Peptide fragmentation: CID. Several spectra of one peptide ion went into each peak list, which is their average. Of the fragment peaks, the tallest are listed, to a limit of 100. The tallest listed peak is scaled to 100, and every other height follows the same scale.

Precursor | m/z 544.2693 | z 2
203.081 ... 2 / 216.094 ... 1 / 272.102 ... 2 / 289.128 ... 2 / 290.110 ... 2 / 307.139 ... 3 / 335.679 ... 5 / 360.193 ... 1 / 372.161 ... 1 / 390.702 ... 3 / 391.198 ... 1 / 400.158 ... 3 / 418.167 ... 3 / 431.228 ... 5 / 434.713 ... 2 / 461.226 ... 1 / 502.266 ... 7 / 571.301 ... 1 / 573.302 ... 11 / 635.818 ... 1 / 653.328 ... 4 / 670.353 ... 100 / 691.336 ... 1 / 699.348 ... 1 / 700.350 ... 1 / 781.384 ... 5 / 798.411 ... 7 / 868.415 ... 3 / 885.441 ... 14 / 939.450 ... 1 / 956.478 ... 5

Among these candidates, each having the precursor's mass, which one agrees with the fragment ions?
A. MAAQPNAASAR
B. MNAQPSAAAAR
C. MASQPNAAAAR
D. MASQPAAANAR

The answer is MASQPAAANAR, option D. Ion types: b and y; matched: 3 for A, 1 for B, 9 for C and 12 for D.

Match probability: 99%
Interpreted peaks: 360.19 is y3; 431.23 is y4; 502.27 is y5; 573.30 is y6; 670.35 is y7; 335.68 is y7++; 798.41 is y8; 885.44 is y9; 956.48 is y10; 203.08 is b2; 290.11 is b3; 418.17 is b4; 653.33 is y7-NH3; 781.38 is y8-NH3; 391.20 is y8-NH3++; 868.42 is y9-NH3; 434.71 is y9-NH3++; 939.45 is y10-NH3; 272.10 is b3-H2O; 400.16 is b4-H2O; 216.09 is int. SQ